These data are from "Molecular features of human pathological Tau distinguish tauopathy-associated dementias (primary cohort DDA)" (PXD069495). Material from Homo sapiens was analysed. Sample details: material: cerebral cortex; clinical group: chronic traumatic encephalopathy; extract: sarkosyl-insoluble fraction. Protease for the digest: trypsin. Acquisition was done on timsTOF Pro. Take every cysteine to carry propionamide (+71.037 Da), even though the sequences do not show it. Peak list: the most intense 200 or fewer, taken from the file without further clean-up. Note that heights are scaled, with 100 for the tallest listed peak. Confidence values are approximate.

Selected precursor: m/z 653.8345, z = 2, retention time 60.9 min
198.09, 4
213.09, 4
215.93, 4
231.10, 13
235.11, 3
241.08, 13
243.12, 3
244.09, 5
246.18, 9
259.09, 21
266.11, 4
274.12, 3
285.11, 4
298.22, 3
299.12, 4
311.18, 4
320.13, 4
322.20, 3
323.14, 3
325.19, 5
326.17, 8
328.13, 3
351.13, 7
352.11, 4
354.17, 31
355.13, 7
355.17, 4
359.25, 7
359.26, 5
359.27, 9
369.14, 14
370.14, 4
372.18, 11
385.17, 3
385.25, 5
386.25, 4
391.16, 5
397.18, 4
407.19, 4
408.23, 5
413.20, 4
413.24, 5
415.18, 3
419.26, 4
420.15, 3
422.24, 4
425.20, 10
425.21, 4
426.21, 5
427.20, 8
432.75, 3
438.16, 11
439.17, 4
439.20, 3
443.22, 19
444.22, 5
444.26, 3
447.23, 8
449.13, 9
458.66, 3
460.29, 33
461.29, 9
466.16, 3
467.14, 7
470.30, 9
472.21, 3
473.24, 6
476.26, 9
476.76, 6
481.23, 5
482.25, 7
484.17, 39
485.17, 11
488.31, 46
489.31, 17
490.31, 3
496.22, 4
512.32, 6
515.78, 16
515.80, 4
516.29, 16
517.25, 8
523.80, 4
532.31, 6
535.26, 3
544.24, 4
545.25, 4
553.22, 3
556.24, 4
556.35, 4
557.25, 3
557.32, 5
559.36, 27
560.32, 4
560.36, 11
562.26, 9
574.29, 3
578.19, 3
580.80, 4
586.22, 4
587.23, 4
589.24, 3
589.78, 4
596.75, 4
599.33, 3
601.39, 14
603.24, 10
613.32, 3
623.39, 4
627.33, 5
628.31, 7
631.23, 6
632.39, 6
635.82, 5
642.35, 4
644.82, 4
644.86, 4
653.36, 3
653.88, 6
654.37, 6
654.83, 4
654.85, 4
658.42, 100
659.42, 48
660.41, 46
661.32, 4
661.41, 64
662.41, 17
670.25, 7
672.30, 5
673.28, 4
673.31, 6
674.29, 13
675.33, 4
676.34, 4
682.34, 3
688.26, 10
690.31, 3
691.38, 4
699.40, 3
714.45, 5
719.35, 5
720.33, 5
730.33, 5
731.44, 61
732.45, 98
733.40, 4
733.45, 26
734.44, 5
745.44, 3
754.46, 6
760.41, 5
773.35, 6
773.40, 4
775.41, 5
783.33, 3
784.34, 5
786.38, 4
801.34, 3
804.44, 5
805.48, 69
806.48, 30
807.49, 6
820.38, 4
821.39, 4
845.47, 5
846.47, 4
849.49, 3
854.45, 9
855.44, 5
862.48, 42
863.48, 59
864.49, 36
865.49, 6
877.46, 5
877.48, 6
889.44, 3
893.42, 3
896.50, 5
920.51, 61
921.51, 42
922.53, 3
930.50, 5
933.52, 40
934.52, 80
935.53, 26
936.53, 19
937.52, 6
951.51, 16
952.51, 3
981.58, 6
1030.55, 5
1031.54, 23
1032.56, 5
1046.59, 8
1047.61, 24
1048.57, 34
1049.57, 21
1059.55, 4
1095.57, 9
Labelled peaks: {"246.18": "y2 +VK", "359.26": "y3 +I", "488.31": "y4 +E", "601.39": "y5 +I", "658.42": "y6 +G", "805.48": "y7 +F", "920.51": "y8 +D", "1048.57": "y9 +Q", "259.09": "b2 +EE", "470.30": "y4-H2O", "1030.55": "y9-H2O", "1031.54": "y9-NH3", "515.78": "y9-H2O++", "580.80": "y10-NH3++", "241.08": "b2-H2O", "369.14": "b3-H2O", "484.17": "b4-H2O", "631.23": "b5-H2O", "688.26": "b6-H2O", "801.34": "b7-H2O", "231.10": "a2", "644.82": "precursor-H2O++", "320.13": "internal DFG", "413.24": "internal GIEI", "447.23": "internal FGIE", "370.14": "b3-H2O isotope", "485.17": "b4-H2O isotope", "489.31": "y4 isotope", "490.31": "y4 2nd isotope", "516.29": "y9-H2O++ isotope", "659.42": "y6 isotope", "806.48": "y7 isotope", "807.49": "y7 2nd isotope", "921.51": "y8 isotope", "1049.57": "y9 isotope"}
Peptide candidates: {"EEQDFGIEIVK": "99%"}
Error: +7.0 ppm
From protein: Protein cereblon (CRBN, Q96SW2)
Precursor neutral mass: 1305.654 Da
Residues whose order the peaks leave open: V10-K11